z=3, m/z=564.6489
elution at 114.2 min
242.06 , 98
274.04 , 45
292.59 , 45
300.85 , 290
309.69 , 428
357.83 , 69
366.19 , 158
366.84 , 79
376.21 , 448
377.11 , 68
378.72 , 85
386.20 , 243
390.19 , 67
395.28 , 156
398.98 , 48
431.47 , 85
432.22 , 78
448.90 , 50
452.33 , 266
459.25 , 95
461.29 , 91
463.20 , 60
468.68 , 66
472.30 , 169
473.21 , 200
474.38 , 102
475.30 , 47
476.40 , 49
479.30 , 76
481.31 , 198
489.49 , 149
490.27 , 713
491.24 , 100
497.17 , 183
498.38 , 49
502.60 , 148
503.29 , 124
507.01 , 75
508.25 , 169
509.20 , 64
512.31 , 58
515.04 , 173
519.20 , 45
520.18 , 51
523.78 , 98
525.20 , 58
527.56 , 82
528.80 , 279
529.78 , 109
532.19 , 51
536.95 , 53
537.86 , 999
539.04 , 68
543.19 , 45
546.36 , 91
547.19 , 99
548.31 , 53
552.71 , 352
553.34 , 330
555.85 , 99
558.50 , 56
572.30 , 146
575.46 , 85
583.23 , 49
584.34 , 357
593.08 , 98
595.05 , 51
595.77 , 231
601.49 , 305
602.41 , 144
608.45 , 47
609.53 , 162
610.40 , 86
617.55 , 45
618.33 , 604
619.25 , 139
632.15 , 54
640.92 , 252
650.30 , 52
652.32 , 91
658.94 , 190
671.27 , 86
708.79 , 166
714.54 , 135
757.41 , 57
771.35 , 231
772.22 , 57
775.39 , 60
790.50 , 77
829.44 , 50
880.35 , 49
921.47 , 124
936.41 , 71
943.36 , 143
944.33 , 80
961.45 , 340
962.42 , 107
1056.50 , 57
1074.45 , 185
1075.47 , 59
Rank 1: QPSVIYSWIQNK(tmt)
Estimated confidence: 99%
Modified residues: a TMT 6/10/11-plex tag on K12; Error: +0.2 ppm; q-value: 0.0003; Species: Homo sapiens; Measured neutral mass: 1690.925 Da; Residues whose order the peaks leave open: Q1-V4, Y6-S7
Fragment annotation:
- 376.21: y1 +K(tmt)
- 490.27: y2 +N
- 618.33: y3 +Q
- 309.69: y3^2
- 366.19: y4^2 +I
- 459.25: y5^2 +W
- 584.34: y7^2 +YS
- 640.92: y8^2 +I
- 525.20: b5
- 775.39: b7 +YS
- 961.45: b8 +W
- 481.31: b8^2
- 1074.45: b9 +I
- 537.86: b9^2
- 601.49: b10^2 +Q
- 658.94: b11^2 +N
- 473.21: y2-NH3
- 508.25: b5-NH3
- 1056.50: b9-H2O
- 528.80: b9-H2O^2
- 472.30: y2-H2O or b8-H2O^2
- 377.11: y1+i
- 491.24: y2+i
- 509.20: b5-NH3+i
- 619.25: y3+i
- 962.42: b8+i
- 1075.47: b9+i

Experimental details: Sample organism: Homo sapiens. The sample: strain: SH-SY5Y; material: cell lysate; extract: streptavidin enrichment of probe-labelled proteins. Proteins were subjected to digestion with trypsin. Instrument and fragmentation method: Orbitrap Fusion Lumos, CID. Fragment masses are of low resolution, good to about 0.5 m/z.